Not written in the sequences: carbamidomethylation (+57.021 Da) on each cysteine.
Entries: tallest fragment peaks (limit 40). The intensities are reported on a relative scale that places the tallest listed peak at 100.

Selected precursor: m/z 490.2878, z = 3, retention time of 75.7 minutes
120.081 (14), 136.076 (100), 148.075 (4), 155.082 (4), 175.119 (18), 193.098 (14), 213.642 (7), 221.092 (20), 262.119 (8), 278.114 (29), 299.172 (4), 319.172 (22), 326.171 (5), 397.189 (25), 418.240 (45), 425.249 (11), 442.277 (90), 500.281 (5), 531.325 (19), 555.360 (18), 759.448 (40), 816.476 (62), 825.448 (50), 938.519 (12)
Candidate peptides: {"LRTEPLDIIVGSR": "99%"}
Modifications: none; Molecular formula: C64H113N19O20; Monoisotopic mass: 1467.8409 Da; Error: +0.4 ppm; Explained intensity: 29%; Neutral mass: 1467.842 Da; Order taken from the database: L1-E4, L6-D7, G11-S12
Fragment ions:
120.081 14 unknown
136.076 100 unknown
148.075 4 unknown
155.082 4 unknown
175.119 18 y1
193.098 14 unknown
213.642 7 unknown
221.092 20 unknown
262.119 8 unknown
278.114 29 unknown
299.172 4 b5++
319.172 22 y3
326.171 5 int PLD
397.189 25 unknown
418.240 45 y4
425.249 11 unknown
442.277 90 unknown
500.281 5 b4
531.325 19 y5
555.360 18 unknown
759.448 40 unknown
816.476 62 unknown
825.448 50 b7
938.519 12 b8
Probable co-eluting peptide: YGGFIPGIR, 2+, precursor 490.27. Ions: b2 (221.09); b3 (278.11); y4 (442.28); y5 (555.36); y7 (759.45); y8 (816.48)

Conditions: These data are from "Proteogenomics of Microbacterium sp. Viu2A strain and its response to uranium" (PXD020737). Biological source: Microbacterium sp. Sample details: strain: Viu2A. Digestion enzyme: trypsin. Instrument for these spectra: Q Exactive HF.